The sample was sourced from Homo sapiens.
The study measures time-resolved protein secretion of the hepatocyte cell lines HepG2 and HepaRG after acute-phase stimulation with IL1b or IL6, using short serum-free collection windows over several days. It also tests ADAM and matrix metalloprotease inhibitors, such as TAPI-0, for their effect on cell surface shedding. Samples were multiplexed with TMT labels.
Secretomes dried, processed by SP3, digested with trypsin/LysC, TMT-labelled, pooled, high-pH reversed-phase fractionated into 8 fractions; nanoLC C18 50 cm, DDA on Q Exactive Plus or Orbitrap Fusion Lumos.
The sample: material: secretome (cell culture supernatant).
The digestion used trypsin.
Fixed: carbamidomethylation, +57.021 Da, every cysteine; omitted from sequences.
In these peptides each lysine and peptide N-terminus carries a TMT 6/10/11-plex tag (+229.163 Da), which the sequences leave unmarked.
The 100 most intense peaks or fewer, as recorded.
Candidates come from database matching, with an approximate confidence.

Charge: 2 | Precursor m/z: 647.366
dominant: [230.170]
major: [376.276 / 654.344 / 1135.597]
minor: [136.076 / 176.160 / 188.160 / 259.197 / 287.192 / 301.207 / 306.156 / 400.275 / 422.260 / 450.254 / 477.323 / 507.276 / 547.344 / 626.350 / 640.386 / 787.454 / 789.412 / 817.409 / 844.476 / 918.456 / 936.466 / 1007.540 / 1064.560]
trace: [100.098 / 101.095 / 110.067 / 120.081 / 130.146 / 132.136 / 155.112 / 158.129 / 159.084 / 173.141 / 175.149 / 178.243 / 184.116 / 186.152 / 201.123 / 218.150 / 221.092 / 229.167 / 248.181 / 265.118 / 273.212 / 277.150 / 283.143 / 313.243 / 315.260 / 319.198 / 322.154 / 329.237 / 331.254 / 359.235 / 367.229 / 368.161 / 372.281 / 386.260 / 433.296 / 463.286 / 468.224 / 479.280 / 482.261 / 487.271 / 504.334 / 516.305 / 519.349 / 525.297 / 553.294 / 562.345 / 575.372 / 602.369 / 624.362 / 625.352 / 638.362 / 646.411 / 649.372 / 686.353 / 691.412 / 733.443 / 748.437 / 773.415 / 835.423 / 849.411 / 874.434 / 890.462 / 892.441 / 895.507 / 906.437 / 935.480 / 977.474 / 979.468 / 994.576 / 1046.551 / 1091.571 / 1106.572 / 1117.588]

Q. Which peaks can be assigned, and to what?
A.
- F immonium, 120.081
- tag reporter, 130.146
- Y immonium, 136.076
- int(YG), 221.092
- cleaved tag, 230.170
- a1, 259.197
- int(YT), 265.118
- b1, 287.192
- int(YGF), 368.161
- y1, 376.276
- a2, 422.260
- b2, 450.254
- y2, 477.323
- a3, 479.280
- b3, 507.276
- a4, 626.350
- precursor-H2O 2+, 638.362
- y3, 640.386
- b4, 654.344
- y4, 787.454
- a5, 789.412
- b5, 817.409
- y5, 844.476
- a6, 890.462
- b6, 918.456
- y6, 1007.540

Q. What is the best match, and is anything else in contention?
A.
  GYGFYTK | 99%